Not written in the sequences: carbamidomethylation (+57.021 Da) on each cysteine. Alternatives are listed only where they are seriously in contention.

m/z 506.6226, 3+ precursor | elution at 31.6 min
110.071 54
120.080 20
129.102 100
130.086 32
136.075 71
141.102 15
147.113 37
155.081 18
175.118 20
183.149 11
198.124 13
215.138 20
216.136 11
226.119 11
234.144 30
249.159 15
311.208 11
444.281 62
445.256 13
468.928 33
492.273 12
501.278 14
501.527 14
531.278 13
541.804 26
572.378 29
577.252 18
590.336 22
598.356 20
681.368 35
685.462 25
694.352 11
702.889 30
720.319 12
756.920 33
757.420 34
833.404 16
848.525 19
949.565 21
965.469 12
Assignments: 129.102: y1-H2O, 130.086: y1-NH3, 136.075: Y immonium, 147.113: y1, 155.081: internal-AT(-h2o), 216.136: y2-H2O, 226.119: internal-AT(-h2o)A, 234.144: y2, 444.281: y4, 468.928: y13³⁺, 572.378: y5, 590.336: y10²⁺, 685.462: y6, 702.889: y13²⁺, 833.404: b8, 848.525: y7, 949.565: y8
Peptide candidates:
#1 LAT(-h2o)ATETYIKPISK - 0.80
#2 LATAT(-h2o)ETYIKPISK - 0.05
Precursor neutral mass: 1516.846 Da

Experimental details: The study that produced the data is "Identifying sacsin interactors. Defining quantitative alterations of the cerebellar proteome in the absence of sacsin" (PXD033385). The study's record names Homo sapiens and Mus musculus. Conditions of this sample: strain: C57BL/6; material: cerebellum; genotype: wild type; extract: whole tissue lysate (8 M urea); method: Orbitrap Exploris 480. Proteolysis was carried out with trypsin. These are HCD spectra.